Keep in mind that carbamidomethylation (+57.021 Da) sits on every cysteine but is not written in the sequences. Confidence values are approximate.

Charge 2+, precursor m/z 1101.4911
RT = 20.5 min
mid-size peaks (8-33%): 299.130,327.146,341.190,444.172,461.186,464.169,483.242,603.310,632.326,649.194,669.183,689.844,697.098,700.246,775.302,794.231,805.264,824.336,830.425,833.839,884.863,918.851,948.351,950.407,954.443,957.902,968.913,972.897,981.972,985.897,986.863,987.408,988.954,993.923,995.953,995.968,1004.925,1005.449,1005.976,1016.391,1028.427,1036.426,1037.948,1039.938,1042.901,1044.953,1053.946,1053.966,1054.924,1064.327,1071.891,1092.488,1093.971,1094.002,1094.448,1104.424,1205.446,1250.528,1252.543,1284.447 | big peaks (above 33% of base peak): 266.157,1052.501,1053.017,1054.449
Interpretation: KHPGGGES[Phospho]DASPEAGSGGGGVALK, probability 0.35; alternatively KHPGGGESDAS[Phospho]PEAGSGGGGVALK, probability 0.20
The peaks do not settle the modification site.
Peak labels under the best match: 266.157 (b2); 968.913 (y22 2+); 1005.449 (b11-H3PO4); 1016.391 (b10); 1028.427 (b23 2+); 1052.501 (parent-H3PO4 2+); 1092.488 (parent-H2O 2+)

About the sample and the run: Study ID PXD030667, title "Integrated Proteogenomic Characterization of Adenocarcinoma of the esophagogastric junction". The sample was obtained from Homo sapiens. Protease used: trypsin. Source instrument: autoflex.